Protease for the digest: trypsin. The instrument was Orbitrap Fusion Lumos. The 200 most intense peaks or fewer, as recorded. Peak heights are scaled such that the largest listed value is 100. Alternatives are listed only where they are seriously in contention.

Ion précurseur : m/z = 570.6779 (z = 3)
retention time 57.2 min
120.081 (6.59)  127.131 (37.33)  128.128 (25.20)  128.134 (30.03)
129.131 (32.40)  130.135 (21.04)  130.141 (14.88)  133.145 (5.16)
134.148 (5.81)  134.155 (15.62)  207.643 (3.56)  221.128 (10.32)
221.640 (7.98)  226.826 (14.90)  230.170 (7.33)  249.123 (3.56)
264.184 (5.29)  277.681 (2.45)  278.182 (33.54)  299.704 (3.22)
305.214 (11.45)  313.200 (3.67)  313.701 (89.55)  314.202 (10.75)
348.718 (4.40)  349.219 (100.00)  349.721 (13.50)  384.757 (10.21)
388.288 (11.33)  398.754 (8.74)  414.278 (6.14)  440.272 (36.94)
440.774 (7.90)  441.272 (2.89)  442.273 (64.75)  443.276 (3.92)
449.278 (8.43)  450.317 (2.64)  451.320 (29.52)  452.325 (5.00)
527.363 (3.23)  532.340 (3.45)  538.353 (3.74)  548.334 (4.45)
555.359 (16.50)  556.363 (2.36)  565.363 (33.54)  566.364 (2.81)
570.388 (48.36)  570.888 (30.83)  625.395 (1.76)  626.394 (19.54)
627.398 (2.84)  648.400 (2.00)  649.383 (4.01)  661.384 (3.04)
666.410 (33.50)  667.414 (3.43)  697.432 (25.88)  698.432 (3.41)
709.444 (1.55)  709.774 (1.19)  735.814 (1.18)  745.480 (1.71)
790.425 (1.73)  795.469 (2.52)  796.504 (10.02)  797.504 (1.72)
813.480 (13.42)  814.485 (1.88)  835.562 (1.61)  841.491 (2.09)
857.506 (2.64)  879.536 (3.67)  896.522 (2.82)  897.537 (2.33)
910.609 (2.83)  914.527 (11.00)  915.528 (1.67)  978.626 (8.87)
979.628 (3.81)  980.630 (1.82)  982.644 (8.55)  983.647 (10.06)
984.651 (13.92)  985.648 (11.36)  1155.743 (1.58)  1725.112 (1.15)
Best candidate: [TMTpro]-HIAAVTFTNK[TMTpro]
Reliability: 0.99
Other contenders: n/a
Modifications: a TMTpro tag on the N-terminus and a TMTpro tag on K10; Precursor error: -0.2 ppm; Explained intensity: 78%; Bond coverage: 9 of 9; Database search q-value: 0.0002
Marked peaks:
120.081 immonium F
127.131 reporter ion
128.128 reporter ion
128.134 reporter ion
129.131 reporter ion
130.135 reporter ion
130.141 reporter ion
133.145 reporter ion
134.148 reporter ion
134.155 reporter ion
221.128 internal-TF-CO
221.640 b1(2+)
249.123 internal-TF
278.182 b2(2+)
305.214 tag ion
313.701 b3(2+)
314.202 b3(2+)+i
349.219 b4(2+)
349.721 b4(2+)+i
398.754 b5(2+)
414.278 a1
440.272 b6-H2O(2+)
440.774 b6-H2O(2+)+i
441.272 b6-H2O(2+)+2i
442.273 b1
443.276 b1+i
449.278 b6(2+)
451.320 y1
452.325 y1+i
527.363 a2
548.334 y2-NH3
555.359 b2
556.363 b2+i
565.363 y2
566.364 y2+i
626.394 b3
627.398 b3+i
648.400 y3-H2O
649.383 y3-NH3
666.410 y3
667.414 y3+i
697.432 b4
698.432 b4+i
795.469 y4-H2O
796.504 b5
797.504 b5+i
813.480 y4
814.485 y4+i
879.536 b6-H2O
896.522 y5-H2O
914.527 y5
915.528 y5+i